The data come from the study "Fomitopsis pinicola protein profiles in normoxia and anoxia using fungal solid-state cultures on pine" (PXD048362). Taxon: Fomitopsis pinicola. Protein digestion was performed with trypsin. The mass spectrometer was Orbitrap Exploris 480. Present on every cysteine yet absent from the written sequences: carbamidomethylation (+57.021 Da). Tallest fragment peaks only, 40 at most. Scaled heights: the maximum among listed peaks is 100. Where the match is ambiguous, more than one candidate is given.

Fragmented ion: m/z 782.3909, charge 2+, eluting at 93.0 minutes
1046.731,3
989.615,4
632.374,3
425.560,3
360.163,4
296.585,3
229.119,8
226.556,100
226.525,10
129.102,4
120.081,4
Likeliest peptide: VEMIQNLEDMLTK
Confidence: low, 60%
Fragment matches:
129.102  y1-H2O
229.119  b2
360.163  b3